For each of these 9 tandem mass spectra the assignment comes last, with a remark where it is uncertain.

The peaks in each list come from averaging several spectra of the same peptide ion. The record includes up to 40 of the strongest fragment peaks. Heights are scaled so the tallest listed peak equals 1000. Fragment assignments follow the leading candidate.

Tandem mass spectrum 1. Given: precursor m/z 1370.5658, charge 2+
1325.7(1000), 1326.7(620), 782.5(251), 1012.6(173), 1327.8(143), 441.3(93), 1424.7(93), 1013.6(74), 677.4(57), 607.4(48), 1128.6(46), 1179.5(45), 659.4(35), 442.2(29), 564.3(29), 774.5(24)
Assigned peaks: 441.3 y3, 442.2 y3 isotope, 677.4 b6-H2O, 1012.6 y8, 1013.6 y8 isotope, 1325.7 y11, 1326.7 y11 isotope, 1424.7 y12
Assignment: IYDSTDEFDDDVPTDC[Carbamidomethyl]APQDFFK
Probability: 0.60
Alternatives: other (0.40)

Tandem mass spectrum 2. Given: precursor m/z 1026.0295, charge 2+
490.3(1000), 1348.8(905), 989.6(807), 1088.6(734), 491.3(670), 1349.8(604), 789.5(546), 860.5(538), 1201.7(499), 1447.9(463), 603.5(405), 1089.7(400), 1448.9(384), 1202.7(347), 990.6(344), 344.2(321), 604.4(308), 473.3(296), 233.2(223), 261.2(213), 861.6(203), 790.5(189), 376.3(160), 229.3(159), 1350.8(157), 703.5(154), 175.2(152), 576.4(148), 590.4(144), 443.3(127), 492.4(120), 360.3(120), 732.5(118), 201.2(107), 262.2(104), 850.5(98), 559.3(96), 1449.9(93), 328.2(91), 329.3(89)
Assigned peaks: 175.2 y1, 233.2 a2, 261.2 b2, 262.2 y2, 376.3 b3, 473.3 b4-H2O or y4-NH3, 490.3 y4, 576.4 a5, 603.5 y5, 703.5 b6, 732.5 y6, 789.5 y7, 790.5 y7 isotope, 850.5 b7, 860.5 y8, 861.6 y8 isotope, 989.6 y9, 990.6 y9 isotope, 1088.6 y10, 1089.7 y10 isotope, 1201.7 y11, 1202.7 y11 isotope, 1348.8 y12, 1349.8 y12 isotope, 1447.9 y13
Assignment: FLDDIVFLVEAGEIPMSR
Probability: 0.99

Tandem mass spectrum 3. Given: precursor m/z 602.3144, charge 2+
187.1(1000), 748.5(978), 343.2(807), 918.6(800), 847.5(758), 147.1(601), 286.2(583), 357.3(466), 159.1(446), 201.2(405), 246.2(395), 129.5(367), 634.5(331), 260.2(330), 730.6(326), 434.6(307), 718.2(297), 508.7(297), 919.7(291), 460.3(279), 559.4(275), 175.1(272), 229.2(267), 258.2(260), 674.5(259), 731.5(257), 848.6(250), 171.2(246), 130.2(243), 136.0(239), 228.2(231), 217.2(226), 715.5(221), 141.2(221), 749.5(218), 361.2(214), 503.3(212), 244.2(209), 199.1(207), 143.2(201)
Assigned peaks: 147.1 y1, 159.1 a2, 187.1 b2, 228.2 y2-H2O, 229.2 y2-NH3, 246.2 y2, 258.2 a3, 286.2 b3, 357.3 b4, 361.2 y3, 460.3 y4, 634.5 y6, 748.5 y7, 749.5 y7 isotope, 847.5 y8, 848.6 y8 isotope, 918.6 y9, 919.7 y9 isotope
Assignment: GEVAVNSSVDVK
Probability: 0.99

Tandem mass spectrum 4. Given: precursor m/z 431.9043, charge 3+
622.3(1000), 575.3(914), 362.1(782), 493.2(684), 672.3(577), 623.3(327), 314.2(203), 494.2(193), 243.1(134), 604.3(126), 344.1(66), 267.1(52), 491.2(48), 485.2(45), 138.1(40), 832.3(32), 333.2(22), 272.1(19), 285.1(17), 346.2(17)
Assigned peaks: 314.2 y3-NH3, 362.1 b3-H2O, 493.2 b4, 494.2 b4 isotope, 575.3 y5, 604.3 b5-H2O, 622.3 b5, 623.3 b5 isotope, 672.3 y6, 832.3 b7-H2O
Assignment: HLELEPMIVGR
Probability: 0.90

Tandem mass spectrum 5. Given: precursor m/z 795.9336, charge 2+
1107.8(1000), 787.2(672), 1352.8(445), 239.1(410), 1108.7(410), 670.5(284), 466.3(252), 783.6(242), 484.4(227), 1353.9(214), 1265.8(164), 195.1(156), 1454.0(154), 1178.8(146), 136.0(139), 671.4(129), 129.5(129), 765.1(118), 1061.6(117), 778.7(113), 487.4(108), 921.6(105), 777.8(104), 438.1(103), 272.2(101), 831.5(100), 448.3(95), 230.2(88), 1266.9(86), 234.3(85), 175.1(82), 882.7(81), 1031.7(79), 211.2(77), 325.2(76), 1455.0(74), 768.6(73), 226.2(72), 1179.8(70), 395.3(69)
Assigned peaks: 175.1 y1, 211.2 a2, 239.1 b2, 272.2 y2, 395.3 b4-H2O, 466.3 b5-H2O, 484.4 b5, 670.5 y6, 671.4 y6 isotope, 783.6 y7, 787.2 parent-H2O^2, 882.7 y8, 921.6 b9, 1107.8 y10, 1108.7 y10 isotope, 1178.8 y11, 1179.8 y11 isotope, 1265.8 y12, 1266.9 y12 isotope, 1352.8 y13, 1353.9 y13 isotope, 1454.0 y14, 1455.0 y14 isotope
Assignment: HTSSAPQVLPISTPR
Probability: 0.99

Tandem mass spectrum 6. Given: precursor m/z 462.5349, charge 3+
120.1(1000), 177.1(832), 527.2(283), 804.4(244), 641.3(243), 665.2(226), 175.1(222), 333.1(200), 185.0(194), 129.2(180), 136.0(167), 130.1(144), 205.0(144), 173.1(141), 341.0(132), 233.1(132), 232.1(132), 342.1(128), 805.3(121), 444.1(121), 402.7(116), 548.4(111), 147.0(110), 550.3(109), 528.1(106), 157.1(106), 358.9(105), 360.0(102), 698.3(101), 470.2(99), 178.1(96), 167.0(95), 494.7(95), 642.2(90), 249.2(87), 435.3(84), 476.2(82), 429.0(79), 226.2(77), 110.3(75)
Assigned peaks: 120.1 imm. F, 136.0 imm. Y, 167.0 y3^2, 175.1 y1, 177.1 a2, 205.0 b2, 232.1 y2, 333.1 y3, 402.7 y7^2, 435.3 b4, 470.2 y4, 476.2 y8^2, 641.3 y6, 642.2 y6 isotope, 804.4 y7, 805.3 y7 isotope
Assignment: GFETM[Oxidation]YNGHTGR
Probability: 0.99

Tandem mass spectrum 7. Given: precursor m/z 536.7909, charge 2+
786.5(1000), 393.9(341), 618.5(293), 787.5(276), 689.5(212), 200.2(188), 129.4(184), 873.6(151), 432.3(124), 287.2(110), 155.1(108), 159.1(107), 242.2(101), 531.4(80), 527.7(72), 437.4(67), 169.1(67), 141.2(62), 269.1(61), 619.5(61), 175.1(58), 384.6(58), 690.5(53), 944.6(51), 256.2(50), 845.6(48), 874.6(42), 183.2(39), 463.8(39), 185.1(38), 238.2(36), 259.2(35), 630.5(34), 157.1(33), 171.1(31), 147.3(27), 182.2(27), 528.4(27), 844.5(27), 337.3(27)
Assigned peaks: 175.1 y1, 182.2 b3-H2O, 183.2 b3-NH3, 200.2 b3, 259.2 a4, 269.1 b4-H2O, 287.2 b4, 393.9 y8^2, 432.3 y4, 531.4 y5, 618.5 y6, 619.5 y6 isotope, 689.5 y7, 690.5 y7 isotope, 786.5 y8, 787.5 y8 isotope, 873.6 y9, 874.6 y9 isotope, 944.6 y10
Assignment: GAASPASVSVAR
Probability: 0.99

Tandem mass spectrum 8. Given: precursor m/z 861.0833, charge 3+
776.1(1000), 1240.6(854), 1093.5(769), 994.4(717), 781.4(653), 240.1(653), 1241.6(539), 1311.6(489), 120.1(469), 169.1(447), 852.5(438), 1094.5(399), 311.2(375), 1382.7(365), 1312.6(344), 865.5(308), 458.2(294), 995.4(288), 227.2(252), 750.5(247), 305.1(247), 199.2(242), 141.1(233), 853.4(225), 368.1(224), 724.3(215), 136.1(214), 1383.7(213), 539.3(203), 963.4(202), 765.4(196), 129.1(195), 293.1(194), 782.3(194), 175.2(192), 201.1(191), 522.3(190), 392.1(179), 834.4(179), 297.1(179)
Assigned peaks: 120.1 imm. F, 129.1 y1-H2O, 136.1 imm. Y, 199.2 a2, 227.2 b2, 305.1 y3, 522.3 y5-NH3, 539.3 y5, 724.3 y7, 765.4 b6, 781.4 y8, 782.3 y8 isotope, 834.4 y9-H2O or a7, 852.5 y9, 853.4 y9 isotope, 865.5 b14^2, 963.4 y10-H2O
Assignment: ILYEVFPMSFLMEQ[Deamidated]AGGQSFTGK
Probability: 0.90

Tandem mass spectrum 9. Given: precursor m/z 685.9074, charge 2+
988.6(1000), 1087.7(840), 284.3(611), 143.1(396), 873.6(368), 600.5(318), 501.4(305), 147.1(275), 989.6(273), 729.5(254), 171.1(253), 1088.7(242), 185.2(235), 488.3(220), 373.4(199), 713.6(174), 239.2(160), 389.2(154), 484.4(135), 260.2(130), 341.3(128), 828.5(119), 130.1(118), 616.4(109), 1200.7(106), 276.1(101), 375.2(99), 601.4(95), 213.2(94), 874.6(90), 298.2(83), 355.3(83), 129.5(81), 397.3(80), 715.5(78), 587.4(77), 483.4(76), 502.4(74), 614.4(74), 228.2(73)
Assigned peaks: 130.1 y1-NH3, 143.1 a2, 147.1 y1, 171.1 b2, 260.2 y2, 284.3 b3, 355.3 a4 or y3-H2O, 373.4 y3, 483.4 y4-H2O, 484.4 y4-NH3, 501.4 y4, 502.4 y4 isotope, 600.5 y5, 601.4 y5 isotope, 713.6 y6, 873.6 y7, 874.6 y7 isotope, 988.6 y8, 989.6 y8 isotope, 1087.7 y9, 1088.7 y9 isotope, 1200.7 y10
Assignment: GLIVDC[Carbamidomethyl]IVQLIK
Probability: 0.99

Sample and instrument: Organism(s): Zea mays. Frag. method: HCD. Fragment masses are of low resolution, good to about 0.5 m/z.